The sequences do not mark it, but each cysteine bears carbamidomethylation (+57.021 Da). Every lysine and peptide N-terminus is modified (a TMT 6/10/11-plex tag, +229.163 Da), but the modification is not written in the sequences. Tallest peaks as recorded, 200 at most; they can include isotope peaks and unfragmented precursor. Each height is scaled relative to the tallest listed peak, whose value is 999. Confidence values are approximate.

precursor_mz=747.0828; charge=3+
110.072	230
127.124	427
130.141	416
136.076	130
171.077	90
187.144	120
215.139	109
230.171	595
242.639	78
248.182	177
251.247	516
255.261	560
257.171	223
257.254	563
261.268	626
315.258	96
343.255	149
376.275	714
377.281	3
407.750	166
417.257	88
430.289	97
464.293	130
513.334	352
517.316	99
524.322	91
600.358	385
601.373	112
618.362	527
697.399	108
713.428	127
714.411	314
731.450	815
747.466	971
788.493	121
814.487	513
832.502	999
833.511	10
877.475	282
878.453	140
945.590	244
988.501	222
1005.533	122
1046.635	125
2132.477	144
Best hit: LSSTLTLTSTQYNSHK (prob. 0.99)
Mods: only the fixed ones | Chemical formula: C92[13C]8H165N23[15N]2O32 | Theoretical neutral mass: 2238.2262 Da | Mass error: +0.2 ppm | Share of listed intensity explained: 64% | Bonds covered: 14 of 15 | Precursor neutral mass: 2238.227 Da | Specificity: one end was not made by the enzyme
Explained peaks: 110.072 = imm H; 127.124 = reporter; 130.141 = reporter; 136.076 = imm Y; 187.144 = int TL-CO; 215.139 = int TL; 230.171 = intact tag; 257.171 = y2(2+); 315.258 = a1; 343.255 = b1; 376.275 = y1; 377.281 = y1 isotope; 430.289 = b2; 513.334 = y2; 517.316 = b3; 600.358 = y3; 618.362 = b4; 713.428 = b5-H2O; 714.411 = y4; 731.450 = b5; 814.487 = b6-H2O; 832.502 = b6; 833.511 = b6 isotope; 877.475 = y5; 945.590 = b7; 988.501 = y6-NH3; 1005.533 = y6; 1046.635 = b8

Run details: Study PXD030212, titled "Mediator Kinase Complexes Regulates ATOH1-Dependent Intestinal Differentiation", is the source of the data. Taxon: Mus musculus. Experimental condition: material: small intestinal organoids. Protein cleavage by trypsin. Measured on Orbitrap Exploris 480.